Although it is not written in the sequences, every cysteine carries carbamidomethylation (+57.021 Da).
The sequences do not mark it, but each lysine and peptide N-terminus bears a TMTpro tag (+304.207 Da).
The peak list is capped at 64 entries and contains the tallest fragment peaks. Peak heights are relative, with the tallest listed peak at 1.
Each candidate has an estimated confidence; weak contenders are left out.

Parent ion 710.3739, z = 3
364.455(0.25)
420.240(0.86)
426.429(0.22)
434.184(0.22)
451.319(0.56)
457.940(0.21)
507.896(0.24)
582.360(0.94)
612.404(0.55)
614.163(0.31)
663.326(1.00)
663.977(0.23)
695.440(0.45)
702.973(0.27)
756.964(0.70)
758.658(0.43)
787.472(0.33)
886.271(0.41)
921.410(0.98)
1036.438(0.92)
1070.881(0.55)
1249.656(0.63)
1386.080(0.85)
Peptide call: DQDEEDRELIMK [99%]
PTMs: only the fixed ones
Precursor mass error: +1.5 ppm
Intensity explained: 47%
Source protein: Ribosome quality control complex subunit NEMF (NEMF, O60524)
Measured neutral mass: 2128.100 Da
Order not fixed by the main ion series: Q2-D3, R7-L9
Peaks accounted for: 420.240: b1, 451.319: y1, 582.360: y2, 663.326: b3, 695.440: y3, 921.410: b5, 1036.438: b6

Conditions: The sample analysed here came from Homo sapiens. The study asks how cancer-associated fibroblasts make EML4-ALK-driven non-small cell lung cancer cells resistant to ALK kinase inhibitors. Cell-type-specific labelling with amino acid precursors (CTAP) was combined with TMTpro 16-plex expression proteomics to compare cancer cells in monoculture and in coculture with fibroblasts, treated with vehicle (DMSO) or an ALK inhibitor, with 4 replicates each. All runs here are high-pH fractions of one multiplexed pool. Sample details: run type: fraction series; extract: whole proteome (no phospho-enrichment); tmt channels: vehicle (DMSO) or ALK inhibitor (AL1), monoculture or coculture with fibroblasts, 4 replicates each; fraction: 04. The peptides come from proteins digested with trypsin. Instrument: Q Exactive.